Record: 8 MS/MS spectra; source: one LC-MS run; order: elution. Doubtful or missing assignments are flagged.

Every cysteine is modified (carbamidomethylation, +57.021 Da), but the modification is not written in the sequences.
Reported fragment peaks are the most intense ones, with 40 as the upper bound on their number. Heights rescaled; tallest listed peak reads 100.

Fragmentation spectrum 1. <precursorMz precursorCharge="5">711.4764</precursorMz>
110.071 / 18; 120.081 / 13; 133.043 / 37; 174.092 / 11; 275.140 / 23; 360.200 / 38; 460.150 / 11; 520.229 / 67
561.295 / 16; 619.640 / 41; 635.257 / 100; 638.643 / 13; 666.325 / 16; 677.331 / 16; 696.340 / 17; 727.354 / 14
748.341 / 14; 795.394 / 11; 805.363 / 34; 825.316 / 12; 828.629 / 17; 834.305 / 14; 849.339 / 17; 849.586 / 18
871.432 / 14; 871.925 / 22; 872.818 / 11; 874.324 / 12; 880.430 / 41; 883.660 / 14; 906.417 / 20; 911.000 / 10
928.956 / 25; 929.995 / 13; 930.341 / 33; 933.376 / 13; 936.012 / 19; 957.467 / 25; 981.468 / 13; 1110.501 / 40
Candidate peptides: {"CPSDCHGQGRCEDGQCICHEGFTGLDCGQR": "very likely, 90%"}
Modifications: only the fixed ones | Monoisotopic mass: 3552.3540 Da | Observed mass: 3552.346 Da | Residues whose order the peaks leave open: C1-D4, C5-Q15, C16-E20, G28-R30
Identified fragments:
| m/z | ion |
|---|---|
| 110.07 | immonium H |
| 120.08 | immonium F |
| 133.04 | a1 |
| 360.20 | y3 |
| 460.15 | b4 |
| 520.23 | y4 |
| 635.26 | y5 |
| 748.34 | y6 |
| 805.36 | y7 |
| 834.31 | b21(3+) |
| 872.82 | b15(2+) |
| 906.42 | y8 |
| 936.01 | b24(3+) |
| 1110.50 | y10 |

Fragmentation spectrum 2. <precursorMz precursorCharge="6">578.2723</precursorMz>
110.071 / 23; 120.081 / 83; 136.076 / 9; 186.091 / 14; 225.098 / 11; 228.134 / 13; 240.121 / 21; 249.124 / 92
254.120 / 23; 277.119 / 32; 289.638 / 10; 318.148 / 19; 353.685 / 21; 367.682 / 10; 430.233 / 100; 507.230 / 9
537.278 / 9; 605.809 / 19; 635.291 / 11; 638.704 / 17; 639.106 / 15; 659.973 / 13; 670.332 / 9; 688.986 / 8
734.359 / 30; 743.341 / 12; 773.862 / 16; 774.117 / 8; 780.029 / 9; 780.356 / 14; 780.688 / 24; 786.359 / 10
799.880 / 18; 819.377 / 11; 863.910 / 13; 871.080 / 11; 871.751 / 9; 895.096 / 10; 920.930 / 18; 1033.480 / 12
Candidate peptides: {"FEPGQSHAGVVQYSHNQMQEHVDMRSPNVR": "very likely, 90%"}
Modifications: none | Monoisotopic mass: 3463.5898 Da | Observed mass: 3463.590 Da | Residues whose order the peaks leave open: F1-E2, P3-A8, G9-Q12, V22-D23, M24-R30
Identified fragments:
| m/z | ion |
|---|---|
| 110.07 | immonium H |
| 120.08 | immonium F |
| 136.08 | immonium Y |
| 225.10 | internal-SH |
| 228.13 | internal-VQ |
| 249.12 | a2 |
| 277.12 | b2 |
| 430.23 | y7(2+) |
| 507.23 | internal-PGQSH |
| 537.28 | y9(2+) |
| 605.81 | y10(2+) |
| 659.97 | y16(3+) |
| 670.33 | y11(2+) |
| 688.99 | y17(3+) |
| 734.36 | y12(2+) |
| 743.34 | y18(3+) |
| 799.88 | y13(2+) |
| 863.91 | y14(2+) |
| 871.08 | y22(3+) |
| 920.93 | y15(2+) |

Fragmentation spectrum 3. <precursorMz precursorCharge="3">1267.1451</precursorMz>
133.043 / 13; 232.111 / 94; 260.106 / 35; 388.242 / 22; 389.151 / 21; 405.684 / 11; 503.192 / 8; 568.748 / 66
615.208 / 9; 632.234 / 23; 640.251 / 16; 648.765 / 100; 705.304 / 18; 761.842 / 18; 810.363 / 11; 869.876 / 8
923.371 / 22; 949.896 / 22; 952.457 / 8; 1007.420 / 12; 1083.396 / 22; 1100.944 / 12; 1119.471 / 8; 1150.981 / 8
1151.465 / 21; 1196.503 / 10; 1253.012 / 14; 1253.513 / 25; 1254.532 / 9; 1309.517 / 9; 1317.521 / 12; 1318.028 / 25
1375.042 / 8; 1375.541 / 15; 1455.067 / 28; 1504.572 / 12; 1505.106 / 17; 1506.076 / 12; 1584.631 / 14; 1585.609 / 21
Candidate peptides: {"CVENECVCDEGFTGEDCSELICPNDCFDRGR": "very likely, 90%"}
Modifications: only the fixed ones | Monoisotopic mass: 3798.4419 Da | Observed mass: 3798.413 Da | Residues whose order the peaks leave open: C1-V2, G11-F12, T13-E15, S18-E19, P23-D25, C26-D28, R29-R31
Identified fragments:
| m/z | ion |
|---|---|
| 133.04 | a1 |
| 232.11 | a2 |
| 260.11 | b2 |
| 388.24 | y3 |
| 389.15 | b3 |
| 405.68 | y6(2+) |
| 503.19 | b4 |
| 568.75 | y9(2+) |
| 615.21 | b5-17 |
| 632.23 | b5 |
| 640.25 | y10-17(2+) |
| 648.77 | y10(2+) |
| 705.30 | y11(2+) |
| 761.84 | y12(2+) |
| 810.36 | y6 |
| 869.88 | y14(2+) |
| 949.90 | y15(2+) |
| 1007.42 | y16(2+) |
| 1119.47 | y9-17 |
| 1150.98 | y19(2+) |
| 1253.01 | y21(2+) |
| 1253.51 | y21(2+) 13C |
| 1317.52 | y22(2+) |
| 1318.03 | y22(2+) 13C |
| 1375.04 | y23(2+) |
| 1375.54 | y23(2+) 13C |
| 1455.07 | y24(2+) |
| 1504.57 | y25(2+) |
| 1584.63 | y26(2+) |

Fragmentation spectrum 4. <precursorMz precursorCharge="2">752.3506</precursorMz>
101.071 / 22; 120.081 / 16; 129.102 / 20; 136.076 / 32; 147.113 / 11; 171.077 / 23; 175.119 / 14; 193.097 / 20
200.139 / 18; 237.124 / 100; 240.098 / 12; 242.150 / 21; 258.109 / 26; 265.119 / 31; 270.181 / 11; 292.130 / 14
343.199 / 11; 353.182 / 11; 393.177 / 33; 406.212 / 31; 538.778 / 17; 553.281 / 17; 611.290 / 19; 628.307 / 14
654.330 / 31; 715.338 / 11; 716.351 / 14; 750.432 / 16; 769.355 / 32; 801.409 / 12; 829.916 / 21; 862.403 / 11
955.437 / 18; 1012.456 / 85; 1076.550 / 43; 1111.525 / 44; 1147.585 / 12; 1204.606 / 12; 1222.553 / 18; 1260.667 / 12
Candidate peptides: {"TYQVGWDTFCVK": "near certain, 99%"}
Modifications: only the fixed ones | Monoisotopic mass: 1502.6864 Da | Observed mass: 1502.687 Da | Residues whose order the peaks leave open: T1-Y2, C10-V11
Identified fragments:
| m/z | ion |
|---|---|
| 101.07 | immonium Q |
| 120.08 | immonium F |
| 129.10 | y1-18 |
| 136.08 | immonium Y |
| 147.11 | y1 |
| 237.12 | a2 |
| 265.12 | b2 |
| 292.13 | internal-YQ |
| 393.18 | b3 |
| 406.21 | y3 |
| 553.28 | y4 |
| 611.29 | y10-18(2+) |
| 654.33 | y5 |
| 769.36 | y6 |
| 955.44 | y7 |
| 1012.46 | y8 |
| 1111.53 | y9 |
| 1222.55 | y10-17 |

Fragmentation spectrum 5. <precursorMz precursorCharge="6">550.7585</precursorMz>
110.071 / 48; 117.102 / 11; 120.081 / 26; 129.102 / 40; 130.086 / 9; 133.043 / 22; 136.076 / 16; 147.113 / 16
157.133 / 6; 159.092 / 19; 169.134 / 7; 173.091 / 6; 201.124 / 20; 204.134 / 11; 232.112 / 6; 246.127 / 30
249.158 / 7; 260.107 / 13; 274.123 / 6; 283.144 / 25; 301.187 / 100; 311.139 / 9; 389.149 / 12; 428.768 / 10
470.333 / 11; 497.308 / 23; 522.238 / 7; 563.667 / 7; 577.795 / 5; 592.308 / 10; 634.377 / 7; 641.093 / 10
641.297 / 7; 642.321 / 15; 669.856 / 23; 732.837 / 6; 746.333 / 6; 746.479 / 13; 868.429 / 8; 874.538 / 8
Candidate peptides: {"VCLDIRM[Oxidation]EHCFLKWDEDECIHPVPGK": "toss-up, 60%"}
Observed mass: 3298.507 Da
Identified fragments:
| m/z | ion |
|---|---|
| 110.07 | immonium H |
| 120.08 | immonium F |
| 129.10 | y1-18 |
| 130.09 | y1-17 |
| 133.04 | immonium C(cam) |
| 147.11 | y1 |
| 159.09 | immonium W |
| 204.13 | y2 |
| 232.11 | a2 |
| 246.13 | internal-CL-28 |
| 249.16 | y5(2+) |
| 260.11 | b2 |
| 274.12 | internal-CL |
| 301.19 | y3 |
| 389.15 | internal-CLD |
| 497.31 | y5 |

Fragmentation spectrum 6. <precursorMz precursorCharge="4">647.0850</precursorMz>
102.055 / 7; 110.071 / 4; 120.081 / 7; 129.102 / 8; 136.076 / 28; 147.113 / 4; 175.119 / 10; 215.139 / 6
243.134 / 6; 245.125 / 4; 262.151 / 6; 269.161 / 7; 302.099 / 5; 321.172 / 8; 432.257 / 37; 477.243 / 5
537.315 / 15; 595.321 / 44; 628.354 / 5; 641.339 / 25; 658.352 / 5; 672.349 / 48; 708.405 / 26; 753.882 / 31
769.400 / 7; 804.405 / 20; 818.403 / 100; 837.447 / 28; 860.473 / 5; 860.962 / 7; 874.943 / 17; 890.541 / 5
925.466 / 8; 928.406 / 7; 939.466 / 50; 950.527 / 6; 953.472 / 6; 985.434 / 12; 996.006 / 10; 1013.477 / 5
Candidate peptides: {"TRDITGLREATEYEIELYGISR": "very likely, 90%"}
Modifications: none | Monoisotopic mass: 2584.3133 Da | Observed mass: 2584.311 Da | Residues whose order the peaks leave open: T1-E12, G19-I20
Identified fragments:
| m/z | ion |
|---|---|
| 102.06 | immonium E |
| 136.08 | immonium Y |
| 175.12 | y1 |
| 215.14 | internal-IT |
| 243.13 | internal-EI |
| 245.13 | y2-17 |
| 262.15 | y2 |
| 432.26 | y4 |
| 595.32 | y5 |
| 672.35 | b12(2+) |
| 708.41 | y6 |
| 753.88 | b13(2+) |
| 804.41 | b21(3+) |
| 818.40 | b14(2+) |
| 837.45 | y7 |
| 874.94 | b15(2+) |
| 939.47 | b16(2+) |
| 950.53 | y8 |
| 996.01 | b17(2+) |

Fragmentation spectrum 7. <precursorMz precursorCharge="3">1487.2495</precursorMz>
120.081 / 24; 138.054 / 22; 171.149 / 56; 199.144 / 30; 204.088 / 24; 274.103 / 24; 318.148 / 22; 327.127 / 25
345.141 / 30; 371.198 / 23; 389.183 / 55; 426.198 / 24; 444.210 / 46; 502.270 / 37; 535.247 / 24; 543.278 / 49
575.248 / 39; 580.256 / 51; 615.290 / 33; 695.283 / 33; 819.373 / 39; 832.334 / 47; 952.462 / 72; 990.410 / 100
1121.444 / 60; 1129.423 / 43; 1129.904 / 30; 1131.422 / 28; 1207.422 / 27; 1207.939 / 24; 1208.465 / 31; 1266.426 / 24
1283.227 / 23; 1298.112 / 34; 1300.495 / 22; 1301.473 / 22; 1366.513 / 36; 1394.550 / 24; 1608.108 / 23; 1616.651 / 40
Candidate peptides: {"VVGDTAMCSCFPGYAIMADGVSCEDQDECLMGTHDCSWK": "very likely, 90%"}
Modifications: only the fixed ones | Monoisotopic mass: 4458.7434 Da | Observed mass: 4458.727 Da | Residues whose order the peaks leave open: G3-D4, T5-A6, M7-A15, I16-M17, A18-V21, S22-E28, C29-L30, G32-T33, C36-K39
Identified fragments:
| m/z | ion |
|---|---|
| 120.08 | immonium F |
| 171.15 | a2 |
| 199.14 | b2 |
| 274.10 | internal-GDT |
| 318.15 | internal-PGY |
| 345.14 | internal-GDTA |
| 371.20 | b4 |
| 389.18 | internal-PGYA |
| 502.27 | internal-PGYAI |
| 543.28 | b6 |
| 580.26 | y4 |
| 695.28 | y5 |
| 832.33 | y6 |
| 990.41 | y8 |
| 1121.44 | y9 |
| 1129.42 | y18(2+) |
| 1300.50 | y22(2+) |
| 1394.55 | y11 |
| 1608.11 | y28-17(2+) |
| 1616.65 | b15 |

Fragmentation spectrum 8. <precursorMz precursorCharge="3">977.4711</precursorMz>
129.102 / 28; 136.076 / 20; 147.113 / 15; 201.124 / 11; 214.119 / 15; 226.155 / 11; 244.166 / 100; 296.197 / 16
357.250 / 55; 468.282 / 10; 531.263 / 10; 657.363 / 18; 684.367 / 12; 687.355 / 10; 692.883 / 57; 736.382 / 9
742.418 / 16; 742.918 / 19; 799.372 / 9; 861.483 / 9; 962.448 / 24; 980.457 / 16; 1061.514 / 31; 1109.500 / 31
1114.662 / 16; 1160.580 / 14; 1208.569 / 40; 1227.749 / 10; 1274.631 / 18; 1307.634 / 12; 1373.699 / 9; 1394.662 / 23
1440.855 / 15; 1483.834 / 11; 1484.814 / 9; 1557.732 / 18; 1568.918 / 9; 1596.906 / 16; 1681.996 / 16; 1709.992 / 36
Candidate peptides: {"DLKPETDYVVNVYSVVEDEYSEPLK": "very likely, 90%"}
Modifications: none | Monoisotopic mass: 2929.4121 Da | Observed mass: 2929.391 Da | Residues whose order the peaks leave open: D1-T6, D18-E19, Y20-E22, P23-L24
Identified fragments:
| m/z | ion |
|---|---|
| 129.10 | y1-18 |
| 136.08 | immonium Y |
| 147.11 | y1 |
| 201.12 | a2 |
| 214.12 | internal-VN |
| 226.16 | internal-KP |
| 357.25 | y3 |
| 468.28 | y4-18 |
| 531.26 | b9(2+) |
| 684.37 | b6 |
| 687.36 | b12(2+) |
| 736.38 | y6 |
| 799.37 | b7 |
| 962.45 | b8 |
| 980.46 | y8 |
| 1061.51 | b9 |
| 1109.50 | y9 |
| 1160.58 | b10 |
| 1208.57 | y10 |
| 1274.63 | b11 |
| 1307.63 | y11 |
| 1373.70 | b12 |
| 1394.66 | y12 |
| 1557.73 | y13 |

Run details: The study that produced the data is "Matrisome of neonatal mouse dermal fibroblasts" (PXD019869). Sample organism: Mus musculus. Conditions of this sample: material: extracellular matrix deposited by neonatal dermal fibroblasts; genotype: Spag17 heterozygous; extract: decellularized matrix, urea solubilized, deglycosylated, Lys-C/trypsin digest. Digestion was done with trypsin. Mass spectrometer: LTQ Orbitrap Velos.